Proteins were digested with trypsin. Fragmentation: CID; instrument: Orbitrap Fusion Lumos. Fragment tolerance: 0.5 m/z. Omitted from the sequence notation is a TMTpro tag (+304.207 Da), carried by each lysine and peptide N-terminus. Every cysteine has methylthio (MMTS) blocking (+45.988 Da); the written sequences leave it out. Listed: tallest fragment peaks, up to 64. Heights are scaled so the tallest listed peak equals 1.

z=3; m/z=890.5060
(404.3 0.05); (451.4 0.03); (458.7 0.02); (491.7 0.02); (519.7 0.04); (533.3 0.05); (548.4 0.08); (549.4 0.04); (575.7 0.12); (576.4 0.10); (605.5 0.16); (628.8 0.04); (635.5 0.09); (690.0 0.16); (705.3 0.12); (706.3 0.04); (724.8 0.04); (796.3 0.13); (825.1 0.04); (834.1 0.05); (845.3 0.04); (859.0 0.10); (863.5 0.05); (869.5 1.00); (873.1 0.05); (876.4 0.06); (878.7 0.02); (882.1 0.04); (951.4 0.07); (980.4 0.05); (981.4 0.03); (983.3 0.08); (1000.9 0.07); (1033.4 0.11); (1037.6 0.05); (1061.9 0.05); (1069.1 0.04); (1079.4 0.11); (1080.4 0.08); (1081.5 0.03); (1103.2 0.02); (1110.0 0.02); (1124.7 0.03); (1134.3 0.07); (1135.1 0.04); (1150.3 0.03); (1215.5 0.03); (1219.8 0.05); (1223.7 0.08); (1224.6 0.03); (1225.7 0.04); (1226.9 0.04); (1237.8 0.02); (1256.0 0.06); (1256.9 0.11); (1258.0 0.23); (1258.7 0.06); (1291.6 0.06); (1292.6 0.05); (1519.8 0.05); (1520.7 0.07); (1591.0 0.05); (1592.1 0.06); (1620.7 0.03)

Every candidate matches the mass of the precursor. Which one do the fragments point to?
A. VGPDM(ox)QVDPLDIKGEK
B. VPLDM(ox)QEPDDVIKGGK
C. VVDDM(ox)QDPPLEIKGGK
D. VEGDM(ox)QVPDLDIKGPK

Chosen: D (VEGDM(ox)QVPDLDIKGPK).

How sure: firm
Assignments: 404.3 = b1; 451.4 = y1; 533.3 = b2; 548.4 = y2; 575.7 = y5^2; 605.5 = y3; 690.0 = y7^2; 705.3 = b4; 706.3 = b4 M+1; 796.3 = y9^2; 980.4 = b6; 981.4 = b6 M+1; 983.3 = y12^2; 1033.4 = b13^2; 1037.6 = y4; 1069.1 = y14^2; 1079.4 = b7; 1080.4 = b7 M+1; 1291.6 = b9; 1292.6 = b9 M+1; 1519.8 = b11; 1591.0 = y9; 1592.1 = y9 M+1